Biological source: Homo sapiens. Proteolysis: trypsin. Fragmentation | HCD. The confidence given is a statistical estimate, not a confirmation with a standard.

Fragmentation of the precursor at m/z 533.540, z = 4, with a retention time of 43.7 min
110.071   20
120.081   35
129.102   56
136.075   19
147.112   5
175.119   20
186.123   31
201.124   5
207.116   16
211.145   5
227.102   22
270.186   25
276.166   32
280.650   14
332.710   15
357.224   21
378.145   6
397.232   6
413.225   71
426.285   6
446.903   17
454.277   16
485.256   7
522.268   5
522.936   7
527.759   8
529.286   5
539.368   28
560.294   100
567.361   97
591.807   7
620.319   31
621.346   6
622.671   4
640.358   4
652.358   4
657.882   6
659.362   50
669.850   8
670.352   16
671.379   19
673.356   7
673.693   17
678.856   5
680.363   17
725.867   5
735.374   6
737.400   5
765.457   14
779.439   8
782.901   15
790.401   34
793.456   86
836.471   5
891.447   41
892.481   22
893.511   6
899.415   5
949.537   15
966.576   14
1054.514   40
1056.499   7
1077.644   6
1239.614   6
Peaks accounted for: 175.119 is y1 +R, 276.166 is y2 +T, 413.225 is y3 +H, 207.116 is y3++, 560.294 is y4 +F, 280.650 is y4++, 659.362 is y5 +V, 790.401 is y6 +M, 891.447 is y7 +T, 1054.514 is y8 +Y, 527.759 is y8++, 591.807 is y9++ +K, 620.319 is y10++ +G, 669.850 is y11++ +V, 446.903 is y11+++, 782.901 is y13++ +PE, 522.268 is y13+++, 673.356 is y17+++, 201.124 is b2 +IS, 357.224 is b3 +R, 454.277 is b4 +P, 567.361 is b5 +L, 332.710 is b6++ +P, 793.456 is b7 +E, 397.232 is b7++, 949.537 is b9 +VG, 1077.644 is b10 +K, 671.379 is b12++ +YT, 725.867 is y12-NH3++, 426.285 is a4, 539.368 is a5, 765.457 is a7, 529.286 is precursor-NH3++++, 186.123 is internal GK, 211.145 is internal PL, 227.102 is internal PE, 110.071 is H immonium, 120.081 is F immonium, 136.075 is Y immonium, 673.693 is y17+++ isotope
Leading candidate: ISRPLPEVGKYTMVFHTR
Match confidence: very high, 99%
PTMs: none
Molecular formula: C97H155N27O25S
Calculated mass: 2130.1408 Da
Intensity explained: 80%
Bond coverage: 17 of 17
Measured neutral mass: 2130.131 Da
Stretches of unproven order: none